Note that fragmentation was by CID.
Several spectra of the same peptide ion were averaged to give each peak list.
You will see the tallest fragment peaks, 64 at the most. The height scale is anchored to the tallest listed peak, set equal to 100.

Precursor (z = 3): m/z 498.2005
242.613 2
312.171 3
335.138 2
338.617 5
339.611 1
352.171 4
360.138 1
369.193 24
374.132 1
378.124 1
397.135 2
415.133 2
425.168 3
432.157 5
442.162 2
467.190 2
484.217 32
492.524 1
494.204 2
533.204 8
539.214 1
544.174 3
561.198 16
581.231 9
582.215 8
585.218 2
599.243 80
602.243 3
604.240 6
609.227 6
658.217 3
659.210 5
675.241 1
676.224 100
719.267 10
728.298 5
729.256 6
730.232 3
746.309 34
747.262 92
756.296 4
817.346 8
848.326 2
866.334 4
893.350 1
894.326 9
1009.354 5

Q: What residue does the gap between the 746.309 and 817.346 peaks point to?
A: The observed gap, 71.037, agrees with the residue mass of alanine (A), 71.037.

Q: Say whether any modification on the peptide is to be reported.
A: The answer is yes: carbamidomethylation on C1.

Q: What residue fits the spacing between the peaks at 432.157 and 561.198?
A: Peak-to-peak difference 129.041; matches glutamate (E), residue mass 129.043.

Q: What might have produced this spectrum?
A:
1) C(cam)RDEDAFDDGHR (confidence 0.99)

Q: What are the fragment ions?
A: 312.17 [y2 +HR], 369.19 [y3 +G], 484.22 [y4 +D], 242.61 [y4++], 599.24 [y5 +D], 746.31 [y6 +F], 817.35 [y7 +A], 432.16 [b3 +C(cam)RD], 561.20 [b4 +E], 676.22 [b5 +D], 338.62 [b5++], 747.26 [b6 +A], 374.13 [b6++], 894.33 [b7 +F], 1009.35 [b8 +D], 352.17 [y3-NH3], 467.19 [y4-NH3], 581.23 [y5-H2O], 582.22 [y5-NH3], 728.30 [y6-H2O], 415.13 [b3-NH3], 544.17 [b4-NH3], 658.22 [b5-H2O], 729.26 [b6-H2O], 730.23 [b6-NH3], 533.20 [a4], 719.27 [a6], 866.33 [a7], 492.52 [precursor-NH3+++], 378.12 [int(FDD)]

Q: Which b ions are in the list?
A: b3, b4, b5, b6, b7 and b8.

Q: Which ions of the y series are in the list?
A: y2, y3, y4, y5, y6 and y7.

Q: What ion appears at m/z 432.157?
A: For m/z 432.157, the assignment is b3: the first 3 residues (CRD), charge 1+.

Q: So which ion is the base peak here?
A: m/z 676.224 is b5: the first 5 residues (CRDED), charge 1+.